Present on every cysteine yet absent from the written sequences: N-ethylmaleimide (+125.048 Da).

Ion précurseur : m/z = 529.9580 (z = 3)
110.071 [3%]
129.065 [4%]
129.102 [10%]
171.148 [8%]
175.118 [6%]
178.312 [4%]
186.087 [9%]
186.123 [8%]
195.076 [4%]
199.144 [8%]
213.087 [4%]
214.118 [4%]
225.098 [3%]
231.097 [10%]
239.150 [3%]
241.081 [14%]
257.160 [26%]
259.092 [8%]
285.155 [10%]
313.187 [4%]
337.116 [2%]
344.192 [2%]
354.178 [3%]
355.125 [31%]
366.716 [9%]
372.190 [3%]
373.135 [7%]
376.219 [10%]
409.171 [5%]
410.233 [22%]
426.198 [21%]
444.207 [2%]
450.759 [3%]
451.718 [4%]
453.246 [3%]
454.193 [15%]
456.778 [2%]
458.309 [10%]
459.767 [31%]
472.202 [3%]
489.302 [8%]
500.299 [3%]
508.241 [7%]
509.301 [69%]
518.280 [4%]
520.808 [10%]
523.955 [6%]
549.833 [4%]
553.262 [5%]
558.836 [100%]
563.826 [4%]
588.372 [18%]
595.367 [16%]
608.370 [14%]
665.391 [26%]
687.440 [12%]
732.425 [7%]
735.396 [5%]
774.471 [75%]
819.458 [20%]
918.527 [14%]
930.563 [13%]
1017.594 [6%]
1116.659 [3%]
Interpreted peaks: 558.836 = y10^2+, 509.301 = y9^2+, 355.125 = b3-H2O, 459.767 = y8^2+, 665.391 = y12^2+, 410.233 = y7^2+, 819.458 = y7, 595.367 = y5, 454.193 = b4-H2O, 241.081 = b2-H2O, 918.527 = y8, 608.370 = y11^2+, 231.097 = a2, 458.309 = y4, 366.716 = y6^2+, 259.092 = b2, 186.123 = internal NV-CO, 199.144 = internal VV, 171.148 = internal VV-CO, 732.425 = y6, 373.135 = b3, 1017.594 = y9, 523.955 = p-H2O^3+, 175.118 = y1, 553.262 = b5-H2O, 549.833 = y10-H2O^2+, 214.118 = internal NV, 313.187 = internal NVV, 500.299 = y9-H2O^2+, 1116.659 = y10, 225.098 = internal SH, 450.759 = y8-H2O^2+, 472.202 = b4, 110.071 = immonium H, 444.207 = a4
Match: EENVVVVSHHGLLR
Posterior probability: 0.99
Modified residues: none | Theoretical neutral mass: 1586.8529 Da | Error: -0.5 ppm | Cleavages seen: 10 of 13 | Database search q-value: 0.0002
Probable second peptide in the scan: GAGVSVVITQK, 2+, precursor 529.81. Ions: 129.065 = b2, 186.087 = b3, 285.155 = b4, 372.190 = b5, 376.219 = y3, 489.302 = y4, 588.372 = y5, 687.440 = y6, 774.471 = y7, 930.563 = y9

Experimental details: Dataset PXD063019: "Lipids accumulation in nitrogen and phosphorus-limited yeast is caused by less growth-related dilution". The study covers Yarrowia lipolytica and Rhodotorula toruloides. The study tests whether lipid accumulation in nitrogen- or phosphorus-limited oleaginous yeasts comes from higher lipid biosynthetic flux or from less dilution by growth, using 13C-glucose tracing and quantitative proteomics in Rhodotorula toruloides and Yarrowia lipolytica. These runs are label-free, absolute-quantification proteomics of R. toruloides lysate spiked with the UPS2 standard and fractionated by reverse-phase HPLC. Sample conditions: strain: IFO0880; material: cells; method: label-free data-dependent acquisition, Orbitrap Fusion Lumos. Proteolysis: trypsin. Method used for fragmentation: HCD.